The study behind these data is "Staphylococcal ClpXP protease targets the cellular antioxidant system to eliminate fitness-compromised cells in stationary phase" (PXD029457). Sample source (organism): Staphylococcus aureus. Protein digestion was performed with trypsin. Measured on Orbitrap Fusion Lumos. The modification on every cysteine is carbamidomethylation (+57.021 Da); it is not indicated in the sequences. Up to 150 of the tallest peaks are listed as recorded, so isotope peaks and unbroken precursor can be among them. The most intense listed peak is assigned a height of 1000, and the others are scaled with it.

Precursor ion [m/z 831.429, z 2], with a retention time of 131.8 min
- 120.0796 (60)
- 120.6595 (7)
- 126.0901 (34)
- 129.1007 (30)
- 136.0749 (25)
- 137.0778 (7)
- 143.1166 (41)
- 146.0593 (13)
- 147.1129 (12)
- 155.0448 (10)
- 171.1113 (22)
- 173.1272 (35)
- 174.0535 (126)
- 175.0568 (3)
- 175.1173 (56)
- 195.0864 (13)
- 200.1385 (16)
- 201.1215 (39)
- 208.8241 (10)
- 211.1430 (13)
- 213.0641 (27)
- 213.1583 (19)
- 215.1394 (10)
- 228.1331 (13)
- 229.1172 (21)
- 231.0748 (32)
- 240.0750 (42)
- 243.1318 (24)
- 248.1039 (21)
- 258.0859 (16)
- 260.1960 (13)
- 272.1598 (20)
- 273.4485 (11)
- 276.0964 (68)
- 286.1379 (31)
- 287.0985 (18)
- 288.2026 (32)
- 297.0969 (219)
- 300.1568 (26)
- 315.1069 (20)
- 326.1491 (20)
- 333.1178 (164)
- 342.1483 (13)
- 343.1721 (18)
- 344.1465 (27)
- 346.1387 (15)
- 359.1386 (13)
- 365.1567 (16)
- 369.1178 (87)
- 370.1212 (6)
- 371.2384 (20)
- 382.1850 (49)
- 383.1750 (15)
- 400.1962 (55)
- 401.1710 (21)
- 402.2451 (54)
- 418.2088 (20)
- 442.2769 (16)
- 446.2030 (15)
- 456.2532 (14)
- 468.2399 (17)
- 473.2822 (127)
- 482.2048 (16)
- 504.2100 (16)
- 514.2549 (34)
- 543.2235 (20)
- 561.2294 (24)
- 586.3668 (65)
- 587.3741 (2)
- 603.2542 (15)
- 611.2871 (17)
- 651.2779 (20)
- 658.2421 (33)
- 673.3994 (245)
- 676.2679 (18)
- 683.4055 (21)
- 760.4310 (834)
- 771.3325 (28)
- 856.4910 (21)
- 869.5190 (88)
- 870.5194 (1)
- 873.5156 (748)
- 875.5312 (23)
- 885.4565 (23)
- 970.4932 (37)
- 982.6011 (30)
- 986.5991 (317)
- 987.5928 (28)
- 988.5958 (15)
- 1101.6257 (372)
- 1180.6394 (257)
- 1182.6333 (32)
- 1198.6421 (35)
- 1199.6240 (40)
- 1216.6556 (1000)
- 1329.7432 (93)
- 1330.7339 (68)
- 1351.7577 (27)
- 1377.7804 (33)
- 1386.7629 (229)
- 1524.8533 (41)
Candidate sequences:
1. GW(+31.99)GIDDLLSSIANIR (confidence 0.90)
Mods: dioxidation on W2
Monoisotopic mass: 1660.8420 Da
Share of listed intensity explained: 71%
Bond coverage: 13 of 14
Order taken from the database: G1-W2
Fragment matches:
  143.1166 int(GI-CO)
  171.1113 int(GI)
  173.1272 int(LS-CO)
  175.1173 y1
  200.1385 int(NI-CO)
  201.1215 int(LS)
  228.1331 int(NI)
  229.1172 int(ID)
  248.1039 a2
  258.0859 b2-H2O
  272.1598 int(SIA)
  276.0964 b2
  286.1379 int(GID)
  288.2026 y2
  315.1069 b3-H2O
  333.1178 b3
  344.1465 int(IDD)
  402.2451 y3
  418.2088 a4
  446.2030 b4
  456.2532 y4-NH3
  473.2822 y4
  504.2100 int(W(+31.99)GID)
  543.2235 b5-H2O
  561.2294 b5
  586.3668 y5
  587.3741 y5 M+1
  658.2421 b6-H2O
  673.3994 y6
  760.4310 y7
  771.3325 b7-H2O
  856.4910 y8-NH3
  873.5156 y8
  986.5991 y9
  1101.6257 y10
  1198.6421 y11-H2O
  1199.6240 y11-NH3
  1216.6556 y11
  1329.7432 y12
  1386.7629 y13